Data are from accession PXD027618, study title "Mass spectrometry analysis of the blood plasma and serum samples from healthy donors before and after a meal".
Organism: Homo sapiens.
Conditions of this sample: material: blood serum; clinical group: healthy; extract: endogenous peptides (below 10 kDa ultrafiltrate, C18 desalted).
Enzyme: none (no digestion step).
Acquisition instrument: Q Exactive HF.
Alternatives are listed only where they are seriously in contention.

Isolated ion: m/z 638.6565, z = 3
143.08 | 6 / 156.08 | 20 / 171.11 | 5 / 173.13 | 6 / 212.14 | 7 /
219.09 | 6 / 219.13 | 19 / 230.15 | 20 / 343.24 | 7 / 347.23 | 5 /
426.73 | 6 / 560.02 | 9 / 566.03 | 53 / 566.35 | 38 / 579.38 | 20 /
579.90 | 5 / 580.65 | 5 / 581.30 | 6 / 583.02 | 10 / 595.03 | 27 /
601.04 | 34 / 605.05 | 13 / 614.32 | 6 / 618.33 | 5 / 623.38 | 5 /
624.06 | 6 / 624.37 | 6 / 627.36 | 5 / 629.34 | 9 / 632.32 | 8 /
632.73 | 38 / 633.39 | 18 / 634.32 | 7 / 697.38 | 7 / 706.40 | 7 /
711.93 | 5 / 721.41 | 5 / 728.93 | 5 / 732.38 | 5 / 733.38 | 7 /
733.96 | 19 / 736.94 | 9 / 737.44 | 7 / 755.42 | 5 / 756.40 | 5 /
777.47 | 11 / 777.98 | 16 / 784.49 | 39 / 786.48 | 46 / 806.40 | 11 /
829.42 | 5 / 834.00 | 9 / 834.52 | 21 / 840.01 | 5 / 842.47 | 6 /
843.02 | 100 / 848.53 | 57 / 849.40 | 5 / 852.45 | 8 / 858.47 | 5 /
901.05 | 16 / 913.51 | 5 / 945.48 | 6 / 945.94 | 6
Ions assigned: 156.08 is y1 | 755.42 is y7 | 852.45 is y8 | 426.73 is y8^2+ | 806.40 is y16^2+ | 632.32 is b6 | 143.08 is b3-H2O^2+ | 614.32 is b6-H2O
Peptide call: SSKTDLQGSASPSKVEGVH
Confidence: 90%
Mods: none; Elemental formula: C79H132N24O31; Monoisotopic mass: 1912.9490 Da; Mass error: -0.7 ppm; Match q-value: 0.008; Protein's organism: Homo sapiens; Residues the ladder does not order: S1-K3, T4-L6, Q7-S11, S13-V18